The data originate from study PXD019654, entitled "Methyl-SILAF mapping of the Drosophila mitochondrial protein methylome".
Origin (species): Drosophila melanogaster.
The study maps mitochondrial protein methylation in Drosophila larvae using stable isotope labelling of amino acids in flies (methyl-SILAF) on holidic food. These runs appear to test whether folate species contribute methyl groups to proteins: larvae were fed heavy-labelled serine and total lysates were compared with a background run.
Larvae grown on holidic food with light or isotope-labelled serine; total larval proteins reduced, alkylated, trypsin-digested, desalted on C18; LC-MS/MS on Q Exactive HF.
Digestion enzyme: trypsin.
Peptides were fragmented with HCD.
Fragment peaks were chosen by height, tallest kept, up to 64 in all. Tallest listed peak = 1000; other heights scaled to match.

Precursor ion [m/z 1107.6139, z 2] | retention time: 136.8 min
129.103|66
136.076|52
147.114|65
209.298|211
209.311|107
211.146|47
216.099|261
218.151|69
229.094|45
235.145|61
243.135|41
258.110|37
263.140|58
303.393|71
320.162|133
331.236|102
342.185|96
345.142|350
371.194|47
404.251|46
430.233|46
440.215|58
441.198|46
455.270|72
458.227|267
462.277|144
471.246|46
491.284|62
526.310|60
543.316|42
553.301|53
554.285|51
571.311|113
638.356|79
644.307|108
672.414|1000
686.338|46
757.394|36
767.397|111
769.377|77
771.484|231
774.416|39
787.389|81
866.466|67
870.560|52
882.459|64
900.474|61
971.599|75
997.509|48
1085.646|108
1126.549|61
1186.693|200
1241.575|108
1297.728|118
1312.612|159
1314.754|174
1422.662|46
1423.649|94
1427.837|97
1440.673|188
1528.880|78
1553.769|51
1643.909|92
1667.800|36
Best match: SQELLDTLQTNTVVPIMLAK
Confidence in the match: secure, 99%
Modified residues: none; Formula: C97H168N24O32S; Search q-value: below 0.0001; Protein: LD36273p (sni, Q9W3H4); Protein's organism: Drosophila melanogaster; Precursor neutral mass: 2213.213 Da; Residues the ladder does not order: S1-Q2, P15-I16
Annotated peaks: y6 (672.414) | b3 (345.142) | b4 (458.227) | b2 (216.099) | y7 (771.484) | y11 (1186.693) | y12 (1314.754) | y4 (462.277) | y12-NH3 (1297.728) | b5 (571.311) | y10 (1085.646) | y3 (331.236) | y13 (1427.837) | int(PIM) (342.185) | y15 (1643.909) | b7 (787.389) | y14 (1528.880) | b7-H2O (769.377) | y9 (971.599) | int(PIML) (455.270) | y2 (218.151) | y1-H2O (129.103) | y1 (147.114) | b8-H2O (882.459) | b8 (900.474) | int(PIMLA) (526.310) | b4-H2O (440.215) | b5-H2O (553.301) | y8 (870.560) | b5-NH3 (554.285) | int(QEL) (371.194) | int(PI) (211.146) | int(ELLD) (471.246) | a4 (430.233) | b6 (686.338) | b4-NH3 (441.198) | a5 (543.316) | int(EL) (243.135) | int(QE) (258.110)
Likely co-fragmented peptide: VYGLNNIQADEMVEFSSGLK, charge 2, m/z 1107.54; its peaks: b2 (263.140) | b3 (320.162) | y4 (404.251) | y5 (491.284) | y6 (638.356) | y7 (767.397) | b7 (774.416) | y8 (866.466) | y9 (997.509) | y10 (1126.549) | y11 (1241.575) | y12 (1312.612) | y13 (1440.673) | y14 (1553.769) | y15 (1667.800)